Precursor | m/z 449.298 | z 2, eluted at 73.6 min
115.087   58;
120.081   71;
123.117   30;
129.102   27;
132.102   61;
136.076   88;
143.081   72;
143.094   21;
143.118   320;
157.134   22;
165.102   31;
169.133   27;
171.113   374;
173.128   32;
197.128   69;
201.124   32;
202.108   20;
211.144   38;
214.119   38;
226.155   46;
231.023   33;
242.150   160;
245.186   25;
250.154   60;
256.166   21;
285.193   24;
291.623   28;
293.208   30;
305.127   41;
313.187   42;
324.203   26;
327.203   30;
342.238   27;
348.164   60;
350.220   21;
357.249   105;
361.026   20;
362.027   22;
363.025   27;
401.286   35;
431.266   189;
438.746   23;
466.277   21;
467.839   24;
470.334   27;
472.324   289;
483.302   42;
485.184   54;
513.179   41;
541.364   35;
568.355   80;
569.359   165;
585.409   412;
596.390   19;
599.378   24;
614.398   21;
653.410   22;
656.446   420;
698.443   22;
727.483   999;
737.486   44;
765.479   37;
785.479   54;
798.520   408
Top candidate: VAAALARLL
Reliability: almost certain, 99%
PTMs: none
Theoretical neutral mass: 896.5807 Da
Explained intensity: 66%
Cleavages seen: 8 of 8
Protein: Signal peptide peptidase-like 2B (SPPL2B, Q8TCT7)
Measured neutral mass: 896.581 Da
Annotation:
| m/z | ion |
|---|---|
| 132.10 | y1 |
| 245.19 | y2 |
| 401.29 | y3 |
| 472.32 | y4 |
| 585.41 | y5 |
| 293.21 | y5^2 |
| 656.45 | y6 |
| 727.48 | y7 |
| 798.52 | y8 |
| 171.11 | b2 |
| 242.15 | b3 |
| 313.19 | b4 |
| 653.41 | b7 |
| 143.12 | a2 |
| 285.19 | a4 |
| 115.09 | AA-28 internal |
| 143.08 | AA internal |
| 214.12 | AAA internal |
| 256.17 | AAL internal |
| 327.20 | AAAL internal |

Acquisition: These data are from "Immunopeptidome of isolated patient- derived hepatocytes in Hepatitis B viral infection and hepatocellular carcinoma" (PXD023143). Species: Homo sapiens. Sample conditions: extract: HLA-I bound peptides (immunoprecipitation). Data were acquired on peptides that had not been treated with a protease. Run on Orbitrap Fusion Lumos, fragmented with HCD.